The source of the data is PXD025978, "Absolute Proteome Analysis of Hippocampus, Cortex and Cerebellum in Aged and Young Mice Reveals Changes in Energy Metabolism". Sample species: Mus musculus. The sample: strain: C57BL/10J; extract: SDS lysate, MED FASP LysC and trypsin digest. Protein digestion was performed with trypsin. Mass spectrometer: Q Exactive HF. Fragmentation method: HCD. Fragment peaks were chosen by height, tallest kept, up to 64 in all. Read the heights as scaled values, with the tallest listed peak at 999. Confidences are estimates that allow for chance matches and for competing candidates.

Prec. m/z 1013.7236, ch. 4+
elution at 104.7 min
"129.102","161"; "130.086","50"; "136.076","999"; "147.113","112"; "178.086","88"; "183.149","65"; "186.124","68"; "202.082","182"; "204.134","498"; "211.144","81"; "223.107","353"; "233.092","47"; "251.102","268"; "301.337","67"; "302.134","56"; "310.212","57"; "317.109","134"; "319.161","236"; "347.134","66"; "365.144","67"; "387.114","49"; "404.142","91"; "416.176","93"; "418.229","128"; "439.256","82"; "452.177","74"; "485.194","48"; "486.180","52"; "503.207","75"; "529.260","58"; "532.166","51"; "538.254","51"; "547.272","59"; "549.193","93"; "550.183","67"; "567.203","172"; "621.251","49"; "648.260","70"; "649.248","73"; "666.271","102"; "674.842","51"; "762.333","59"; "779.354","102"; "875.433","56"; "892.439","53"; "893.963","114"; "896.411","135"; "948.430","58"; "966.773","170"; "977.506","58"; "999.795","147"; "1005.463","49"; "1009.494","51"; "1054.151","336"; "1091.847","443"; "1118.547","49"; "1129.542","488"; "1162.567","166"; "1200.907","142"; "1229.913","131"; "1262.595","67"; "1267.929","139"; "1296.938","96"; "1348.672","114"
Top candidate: YSNSDVIIYVGCGERGNEMSEVLRDFPELTMEVDGK
Chance of being right: 99%
Modified residues: none | Monoisotopic mass: 4050.8649 Da | Bonds covered: 18 of 35 | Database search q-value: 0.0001 | Protein match: V-type proton ATPase catalytic subunit A (Atp6v1a, P50516)
Fragment ions: 136.076 immonium Y | 204.134 y2 | 1129.542 y30^3 | 1091.847 b29^3 | 223.107 a2 | 1054.151 b28^3 | 251.102 b2 | 319.161 y3 | 202.082 SN internal | 567.203 b5 | 966.773 y26^3 | 1162.567 y31^3 | 129.102 y1-18 | 999.795 y27^3 | 1200.907 y32^3 | 1267.929 y34^3 | 317.109 NSD internal | 1229.913 y33^3 | 418.229 y4 | 147.113 y1 | 779.354 b7 | 666.271 b6 | 1296.938 y35^3 | 416.176 NSDV internal | 549.193 b5-18 | 404.142 SNSD internal | 452.177 b4 | 649.248 b6-17 | 648.260 b6-18 | 186.124 y2-18 | 365.144 b3 | 550.183 b5-17 | 347.134 b3-18 | 547.272 y5 | 762.333 b7-17 | 529.260 y5-18 | 302.134 y3-17 | 892.439 b8 | 130.086 y1-17 | 1118.547 y10 | 233.092 b2-18